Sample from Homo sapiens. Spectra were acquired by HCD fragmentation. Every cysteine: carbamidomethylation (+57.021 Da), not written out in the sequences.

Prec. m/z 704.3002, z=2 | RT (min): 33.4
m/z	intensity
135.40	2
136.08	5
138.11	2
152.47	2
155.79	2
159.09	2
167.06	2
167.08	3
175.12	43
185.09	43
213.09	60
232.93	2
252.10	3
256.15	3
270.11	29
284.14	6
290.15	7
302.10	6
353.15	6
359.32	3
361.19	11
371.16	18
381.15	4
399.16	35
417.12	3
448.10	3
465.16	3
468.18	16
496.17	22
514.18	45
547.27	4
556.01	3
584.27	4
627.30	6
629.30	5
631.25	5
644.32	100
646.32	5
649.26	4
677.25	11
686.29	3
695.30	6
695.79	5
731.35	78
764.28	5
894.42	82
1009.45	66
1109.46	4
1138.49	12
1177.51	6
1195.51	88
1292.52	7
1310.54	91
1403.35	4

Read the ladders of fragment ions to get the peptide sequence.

Precursor m/z 704.3002 at 2+ works out to 1406.586 Da neutral mass.

Here is the y series, read from the C-terminus and starting from water plus a proton (19.018):
y1 175.12: +156.10 = R
y2 290.15: +115.03 = D
y3 361.19: +71.04 = A
y4 547.27: +186.08 = W
y5 644.32: +97.05 = P
y6 731.35: +87.03 = S
y7 894.42: +163.07 = Y
y8 1009.45: +115.03 = D
y9 1138.49: +129.04 = E
y10 1195.51: +57.02 = G
y11 1310.54: +115.03 = D
From the final y ion to the whole peptide (MH+): 97.05 = P

b ladder, starting at 1.007 for a proton, read from the N-terminus:
b2 213.09: +212.08 = possibly D + P (order not shown)
b3 270.11: +57.02 = G
b4 399.16: +129.05 = E
b5 514.18: +115.02 = D
b6 677.25: +163.07 = Y
b7 764.28: +87.03 = S

Match = PDGEDYSPWADR, mass (calc.) = 1406.574 Da.

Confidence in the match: 0.99
Annotation: {"644.32": "y5", "1310.54": "y11", "1195.51": "y10", "894.42": "y7", "731.35": "y6", "1009.45": "y8", "213.09": "b2", "514.18": "b5", "185.09": "a2", "175.12": "y1", "399.16": "b4", "270.11": "b3", "496.17": "b5-H2O", "371.16": "a4", "1138.49": "y9", "361.19": "y3", "677.25": "b6", "1292.52": "y11-H2O", "290.15": "y2", "302.10": "internal DGE", "1177.51": "y10-H2O", "695.30": "prec-H2O^2", "284.14": "internal PW", "627.30": "y5-NH3", "695.79": "prec-NH3^2", "136.08": "Imm-Y", "764.28": "b7", "547.27": "y4", "381.15": "b4-H2O", "465.16": "internal GEDY", "252.10": "b3-H2O", "256.15": "internal PW-CO", "159.09": "Imm-W"}